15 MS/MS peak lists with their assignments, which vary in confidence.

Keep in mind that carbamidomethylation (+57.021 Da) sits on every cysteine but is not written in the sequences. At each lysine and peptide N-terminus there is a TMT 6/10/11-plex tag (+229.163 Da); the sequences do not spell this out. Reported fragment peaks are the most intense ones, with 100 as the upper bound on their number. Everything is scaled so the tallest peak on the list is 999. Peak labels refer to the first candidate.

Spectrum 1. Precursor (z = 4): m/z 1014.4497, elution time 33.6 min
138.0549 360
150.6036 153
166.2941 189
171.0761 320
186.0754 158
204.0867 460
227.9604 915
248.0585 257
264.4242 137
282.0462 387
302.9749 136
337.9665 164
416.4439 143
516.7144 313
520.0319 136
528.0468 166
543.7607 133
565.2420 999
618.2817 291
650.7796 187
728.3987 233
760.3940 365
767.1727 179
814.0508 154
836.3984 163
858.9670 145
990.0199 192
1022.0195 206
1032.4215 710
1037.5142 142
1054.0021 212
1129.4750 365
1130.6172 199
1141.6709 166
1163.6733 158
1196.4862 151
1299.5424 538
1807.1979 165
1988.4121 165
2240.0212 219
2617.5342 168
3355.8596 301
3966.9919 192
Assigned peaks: -
Sequence: unknown
Measured neutral mass: 4053.770 Da

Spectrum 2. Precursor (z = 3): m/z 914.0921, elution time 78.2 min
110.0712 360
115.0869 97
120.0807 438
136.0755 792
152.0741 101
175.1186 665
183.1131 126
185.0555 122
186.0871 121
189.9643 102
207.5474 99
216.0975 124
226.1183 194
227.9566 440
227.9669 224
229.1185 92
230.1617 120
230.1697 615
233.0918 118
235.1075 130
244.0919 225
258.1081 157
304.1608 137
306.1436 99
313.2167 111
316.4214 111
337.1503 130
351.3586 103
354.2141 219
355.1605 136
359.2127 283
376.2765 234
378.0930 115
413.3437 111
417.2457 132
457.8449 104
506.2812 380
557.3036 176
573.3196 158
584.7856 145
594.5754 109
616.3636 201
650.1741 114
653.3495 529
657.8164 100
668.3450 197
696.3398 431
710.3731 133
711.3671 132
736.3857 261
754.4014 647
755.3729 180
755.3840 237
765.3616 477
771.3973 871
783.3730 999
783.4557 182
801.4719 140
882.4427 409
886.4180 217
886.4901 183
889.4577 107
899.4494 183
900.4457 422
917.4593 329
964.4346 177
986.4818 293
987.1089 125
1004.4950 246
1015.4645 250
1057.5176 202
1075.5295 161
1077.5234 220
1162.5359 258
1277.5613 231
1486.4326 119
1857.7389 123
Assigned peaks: -
Sequence: unknown
Measured neutral mass: 2739.254 Da

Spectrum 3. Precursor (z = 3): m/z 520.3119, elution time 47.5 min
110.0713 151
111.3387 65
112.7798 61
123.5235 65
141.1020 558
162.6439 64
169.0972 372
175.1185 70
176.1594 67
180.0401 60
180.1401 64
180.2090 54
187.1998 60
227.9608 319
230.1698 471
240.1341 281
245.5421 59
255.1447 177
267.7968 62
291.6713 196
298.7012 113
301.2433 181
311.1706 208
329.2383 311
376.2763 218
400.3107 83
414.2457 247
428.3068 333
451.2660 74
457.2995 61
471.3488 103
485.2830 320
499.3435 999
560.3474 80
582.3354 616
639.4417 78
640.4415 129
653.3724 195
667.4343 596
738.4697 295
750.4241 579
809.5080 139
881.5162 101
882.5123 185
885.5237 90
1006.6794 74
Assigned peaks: -
Sequence: unassigned
Measured neutral mass: 1557.914 Da

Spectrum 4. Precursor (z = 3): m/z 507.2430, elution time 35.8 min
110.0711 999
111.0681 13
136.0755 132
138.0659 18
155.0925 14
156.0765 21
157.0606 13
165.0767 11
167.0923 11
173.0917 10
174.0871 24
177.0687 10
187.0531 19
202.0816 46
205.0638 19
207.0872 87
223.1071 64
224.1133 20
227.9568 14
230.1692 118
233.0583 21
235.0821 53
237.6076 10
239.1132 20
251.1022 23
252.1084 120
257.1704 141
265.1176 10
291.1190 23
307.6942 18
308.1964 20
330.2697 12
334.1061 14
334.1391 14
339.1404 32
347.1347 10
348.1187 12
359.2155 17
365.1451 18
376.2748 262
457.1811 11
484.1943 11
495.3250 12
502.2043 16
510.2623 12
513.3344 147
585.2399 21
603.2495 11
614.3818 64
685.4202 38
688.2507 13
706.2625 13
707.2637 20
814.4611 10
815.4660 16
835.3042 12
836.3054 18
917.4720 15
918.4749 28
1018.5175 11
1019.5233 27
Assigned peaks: -
Sequence: none found
Measured neutral mass: 1518.707 Da

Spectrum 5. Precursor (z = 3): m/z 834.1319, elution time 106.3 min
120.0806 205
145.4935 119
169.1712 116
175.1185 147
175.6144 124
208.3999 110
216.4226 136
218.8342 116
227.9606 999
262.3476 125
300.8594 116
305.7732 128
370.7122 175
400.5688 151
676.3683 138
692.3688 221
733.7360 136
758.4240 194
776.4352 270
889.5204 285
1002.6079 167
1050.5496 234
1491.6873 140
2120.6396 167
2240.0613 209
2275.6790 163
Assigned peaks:
m/z 175.1185: y1
m/z 692.3688: y6
m/z 1050.5496: y10
m/z 776.4352: b6
m/z 889.5204: b7
m/z 1002.6079: b8
m/z 758.4240: b6-18
m/z 120.0806: immonium F
Sequence: SGSLTTLLLSFTGTSLPVSYAR, 0.90
Error: -1.9 ppm; Intensity explained: 34%; Measured neutral mass: 2499.374 Da

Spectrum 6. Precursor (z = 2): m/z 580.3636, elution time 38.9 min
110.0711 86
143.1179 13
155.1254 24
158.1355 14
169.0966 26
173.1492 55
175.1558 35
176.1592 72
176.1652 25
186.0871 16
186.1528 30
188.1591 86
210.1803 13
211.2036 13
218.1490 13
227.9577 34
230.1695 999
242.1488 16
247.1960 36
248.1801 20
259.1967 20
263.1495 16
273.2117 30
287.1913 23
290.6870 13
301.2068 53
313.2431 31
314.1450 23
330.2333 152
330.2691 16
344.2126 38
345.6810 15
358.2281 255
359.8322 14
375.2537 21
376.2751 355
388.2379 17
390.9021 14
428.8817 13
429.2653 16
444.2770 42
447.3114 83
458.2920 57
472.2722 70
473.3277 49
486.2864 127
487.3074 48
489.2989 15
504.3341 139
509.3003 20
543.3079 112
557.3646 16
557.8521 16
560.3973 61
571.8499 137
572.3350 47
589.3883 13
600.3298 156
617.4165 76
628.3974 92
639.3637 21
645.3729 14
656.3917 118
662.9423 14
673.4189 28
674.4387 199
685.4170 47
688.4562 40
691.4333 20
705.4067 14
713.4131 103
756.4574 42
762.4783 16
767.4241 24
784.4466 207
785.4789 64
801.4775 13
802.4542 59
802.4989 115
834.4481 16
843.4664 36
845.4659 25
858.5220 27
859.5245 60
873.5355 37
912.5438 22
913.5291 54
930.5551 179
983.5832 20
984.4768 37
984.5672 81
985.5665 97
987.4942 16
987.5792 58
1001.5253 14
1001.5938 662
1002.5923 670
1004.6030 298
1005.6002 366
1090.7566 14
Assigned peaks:
m/z 376.2751: y1
m/z 447.3114: y2
m/z 560.3973: y3
m/z 688.4562: y4
m/z 873.5355: y6
m/z 287.1913: b1
m/z 344.2126: b2
m/z 472.2722: b3
m/z 600.3298: b4
m/z 713.4131: b5
m/z 784.4466: b6
m/z 767.4241: b6-17
m/z 259.1967: a1
m/z 444.2770: a3
m/z 572.3350: a4
m/z 685.4170: a5
m/z 756.4574: a6
m/z 571.8499: precursor-17^2+
m/z 230.1695: tag ion
Sequence: GGQQLAK, 0.55; else GQGALQK, 0.05
Measured neutral mass: 1158.713 Da

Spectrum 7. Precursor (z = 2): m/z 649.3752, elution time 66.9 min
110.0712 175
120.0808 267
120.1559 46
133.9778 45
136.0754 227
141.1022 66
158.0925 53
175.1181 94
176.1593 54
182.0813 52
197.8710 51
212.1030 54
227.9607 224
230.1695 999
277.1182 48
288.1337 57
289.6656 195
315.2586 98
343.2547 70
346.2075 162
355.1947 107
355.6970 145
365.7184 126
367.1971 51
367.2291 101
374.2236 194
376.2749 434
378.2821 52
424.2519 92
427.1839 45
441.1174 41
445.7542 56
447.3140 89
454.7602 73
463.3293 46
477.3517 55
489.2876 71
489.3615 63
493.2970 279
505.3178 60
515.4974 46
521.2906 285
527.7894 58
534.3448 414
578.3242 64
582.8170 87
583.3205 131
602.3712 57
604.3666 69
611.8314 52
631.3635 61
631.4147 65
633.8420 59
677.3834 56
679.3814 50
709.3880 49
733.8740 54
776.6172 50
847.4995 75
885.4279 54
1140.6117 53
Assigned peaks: -
Sequence: no confident match
Measured neutral mass: 1296.736 Da

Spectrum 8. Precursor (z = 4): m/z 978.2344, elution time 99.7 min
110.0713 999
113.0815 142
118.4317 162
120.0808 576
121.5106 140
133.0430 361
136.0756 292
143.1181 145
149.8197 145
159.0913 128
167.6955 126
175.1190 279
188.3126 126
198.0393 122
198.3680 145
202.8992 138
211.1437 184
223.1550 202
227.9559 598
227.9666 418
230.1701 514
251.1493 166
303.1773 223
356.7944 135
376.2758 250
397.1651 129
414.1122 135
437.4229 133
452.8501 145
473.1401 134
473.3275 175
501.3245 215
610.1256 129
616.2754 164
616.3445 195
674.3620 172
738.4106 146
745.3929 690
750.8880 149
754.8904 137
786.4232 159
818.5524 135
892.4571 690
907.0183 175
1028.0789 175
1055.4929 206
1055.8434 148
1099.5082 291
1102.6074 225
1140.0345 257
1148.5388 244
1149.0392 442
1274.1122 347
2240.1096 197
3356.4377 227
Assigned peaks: -
Sequence: unidentified
Measured neutral mass: 3908.908 Da

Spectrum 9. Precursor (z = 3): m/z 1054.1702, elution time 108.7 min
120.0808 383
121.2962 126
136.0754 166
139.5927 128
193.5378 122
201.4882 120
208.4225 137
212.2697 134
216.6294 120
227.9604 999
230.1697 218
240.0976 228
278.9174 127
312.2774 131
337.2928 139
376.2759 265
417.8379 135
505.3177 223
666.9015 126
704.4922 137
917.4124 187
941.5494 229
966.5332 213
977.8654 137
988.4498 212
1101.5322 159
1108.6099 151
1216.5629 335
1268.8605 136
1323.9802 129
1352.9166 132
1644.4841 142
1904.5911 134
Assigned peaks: -
Sequence: unknown
Measured neutral mass: 3159.489 Da

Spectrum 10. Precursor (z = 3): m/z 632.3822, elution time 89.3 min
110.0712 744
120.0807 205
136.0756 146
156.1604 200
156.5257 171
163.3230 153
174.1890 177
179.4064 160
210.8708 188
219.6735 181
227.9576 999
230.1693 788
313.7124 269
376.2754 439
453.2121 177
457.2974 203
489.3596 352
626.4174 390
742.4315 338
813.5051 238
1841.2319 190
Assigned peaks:
m/z 376.2754: y1
m/z 489.3596: y2
m/z 626.4174: y3
m/z 313.7124: y3^2+
m/z 457.2974: b2
m/z 742.4315: b5
m/z 453.2121: SDIH internal
m/z 110.0712: immonium H
m/z 230.1693: tag ion
Sequence: NIVEGVLSDIHIK, 0.85
Error: -2.4 ppm; Intensity explained: 55%; Measured neutral mass: 1894.125 Da

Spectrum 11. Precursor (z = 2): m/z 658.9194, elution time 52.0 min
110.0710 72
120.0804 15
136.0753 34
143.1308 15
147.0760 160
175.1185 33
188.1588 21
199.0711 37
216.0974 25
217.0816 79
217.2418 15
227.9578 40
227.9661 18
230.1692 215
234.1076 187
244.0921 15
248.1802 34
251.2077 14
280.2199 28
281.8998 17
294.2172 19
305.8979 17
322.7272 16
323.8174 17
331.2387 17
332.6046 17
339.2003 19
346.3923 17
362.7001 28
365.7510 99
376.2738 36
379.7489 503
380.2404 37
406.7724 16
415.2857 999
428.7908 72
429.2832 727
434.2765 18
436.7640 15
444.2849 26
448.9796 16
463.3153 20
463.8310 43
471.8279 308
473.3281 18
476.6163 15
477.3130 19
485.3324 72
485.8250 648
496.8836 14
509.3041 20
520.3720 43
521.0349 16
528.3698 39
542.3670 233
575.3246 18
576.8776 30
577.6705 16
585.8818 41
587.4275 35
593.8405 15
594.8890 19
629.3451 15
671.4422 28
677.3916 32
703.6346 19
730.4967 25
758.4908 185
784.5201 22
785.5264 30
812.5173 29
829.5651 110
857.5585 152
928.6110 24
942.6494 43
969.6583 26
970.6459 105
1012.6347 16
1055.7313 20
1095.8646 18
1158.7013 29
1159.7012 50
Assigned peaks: -
Sequence: no confident match
Measured neutral mass: 1315.824 Da

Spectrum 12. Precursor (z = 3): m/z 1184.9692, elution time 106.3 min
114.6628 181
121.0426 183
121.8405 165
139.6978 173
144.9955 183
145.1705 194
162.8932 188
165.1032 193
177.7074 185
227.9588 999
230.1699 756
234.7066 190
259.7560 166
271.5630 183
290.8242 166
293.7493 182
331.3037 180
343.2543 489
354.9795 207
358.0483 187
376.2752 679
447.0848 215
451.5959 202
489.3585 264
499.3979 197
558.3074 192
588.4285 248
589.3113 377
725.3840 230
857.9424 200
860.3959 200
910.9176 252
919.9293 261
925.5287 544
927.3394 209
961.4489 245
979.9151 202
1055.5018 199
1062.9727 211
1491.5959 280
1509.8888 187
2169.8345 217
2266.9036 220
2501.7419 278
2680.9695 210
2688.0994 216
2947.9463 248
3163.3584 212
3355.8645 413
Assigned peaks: -
Sequence: no confident match
Measured neutral mass: 3551.886 Da

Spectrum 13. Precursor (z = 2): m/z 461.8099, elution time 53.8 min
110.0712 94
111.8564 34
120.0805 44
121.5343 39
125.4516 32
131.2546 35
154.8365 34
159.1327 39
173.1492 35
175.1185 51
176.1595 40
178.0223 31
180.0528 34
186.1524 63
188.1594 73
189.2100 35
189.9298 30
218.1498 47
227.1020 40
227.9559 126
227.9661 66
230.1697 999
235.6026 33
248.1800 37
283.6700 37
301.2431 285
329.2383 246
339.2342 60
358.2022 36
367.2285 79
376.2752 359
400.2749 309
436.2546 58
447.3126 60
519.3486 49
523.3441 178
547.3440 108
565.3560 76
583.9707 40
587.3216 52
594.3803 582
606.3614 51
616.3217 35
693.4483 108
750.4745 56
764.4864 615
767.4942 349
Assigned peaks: -
Sequence: unknown
Measured neutral mass: 921.605 Da

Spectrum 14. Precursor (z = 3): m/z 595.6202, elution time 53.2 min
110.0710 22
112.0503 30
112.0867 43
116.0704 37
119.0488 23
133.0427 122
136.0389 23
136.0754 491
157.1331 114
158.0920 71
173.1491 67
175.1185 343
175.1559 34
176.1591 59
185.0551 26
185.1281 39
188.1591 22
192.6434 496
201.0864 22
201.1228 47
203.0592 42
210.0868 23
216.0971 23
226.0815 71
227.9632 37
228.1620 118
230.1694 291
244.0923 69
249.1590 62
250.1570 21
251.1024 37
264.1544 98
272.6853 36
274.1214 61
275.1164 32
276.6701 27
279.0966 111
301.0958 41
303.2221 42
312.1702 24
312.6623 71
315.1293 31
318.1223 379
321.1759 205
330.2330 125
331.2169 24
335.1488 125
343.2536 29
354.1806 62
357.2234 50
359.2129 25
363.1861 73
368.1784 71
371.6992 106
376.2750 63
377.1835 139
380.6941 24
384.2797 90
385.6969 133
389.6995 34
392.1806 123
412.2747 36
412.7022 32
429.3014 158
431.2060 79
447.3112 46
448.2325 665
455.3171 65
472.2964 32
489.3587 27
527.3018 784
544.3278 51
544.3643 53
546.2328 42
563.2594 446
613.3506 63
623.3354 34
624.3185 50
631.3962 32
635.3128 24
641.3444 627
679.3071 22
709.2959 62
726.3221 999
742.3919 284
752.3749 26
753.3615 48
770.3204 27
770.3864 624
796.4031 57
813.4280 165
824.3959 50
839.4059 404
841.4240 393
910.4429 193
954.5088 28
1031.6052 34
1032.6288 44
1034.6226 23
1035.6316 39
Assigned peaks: -
Sequence: unidentified
Measured neutral mass: 1783.839 Da

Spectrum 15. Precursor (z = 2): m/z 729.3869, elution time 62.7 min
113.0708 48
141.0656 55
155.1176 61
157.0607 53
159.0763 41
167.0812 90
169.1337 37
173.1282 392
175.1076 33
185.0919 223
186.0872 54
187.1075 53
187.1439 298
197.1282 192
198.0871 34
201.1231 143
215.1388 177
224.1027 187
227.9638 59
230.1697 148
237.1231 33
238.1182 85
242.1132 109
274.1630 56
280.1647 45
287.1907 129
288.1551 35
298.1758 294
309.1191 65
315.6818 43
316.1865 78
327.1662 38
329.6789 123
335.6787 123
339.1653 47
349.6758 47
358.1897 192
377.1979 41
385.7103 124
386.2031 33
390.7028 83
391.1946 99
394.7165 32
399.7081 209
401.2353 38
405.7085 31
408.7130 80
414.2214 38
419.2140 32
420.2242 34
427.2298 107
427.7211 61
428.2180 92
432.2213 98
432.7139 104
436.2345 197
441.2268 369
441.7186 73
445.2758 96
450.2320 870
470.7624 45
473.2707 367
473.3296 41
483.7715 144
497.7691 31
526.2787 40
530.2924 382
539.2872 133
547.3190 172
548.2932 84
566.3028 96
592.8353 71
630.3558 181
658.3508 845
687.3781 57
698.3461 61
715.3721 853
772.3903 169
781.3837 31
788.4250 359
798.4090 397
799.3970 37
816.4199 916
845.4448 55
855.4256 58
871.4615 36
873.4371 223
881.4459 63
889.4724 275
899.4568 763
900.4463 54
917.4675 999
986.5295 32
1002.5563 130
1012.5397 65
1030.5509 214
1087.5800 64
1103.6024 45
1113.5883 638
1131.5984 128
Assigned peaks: -
Sequence: unassigned
Measured neutral mass: 1456.759 Da

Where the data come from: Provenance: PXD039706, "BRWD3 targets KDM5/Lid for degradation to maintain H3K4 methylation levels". Sample: Drosophila melanogaster. Sample details: material: embryos; time: 18-24 h after egg laying; extract: anti-HA immunoprecipitation; mixed conditions: BRWD3-HA IP and Oregon-R control IP, 3 replicates each. Protein digestion was performed with trypsin. Instrument: Orbitrap Fusion; fragmentation: HCD.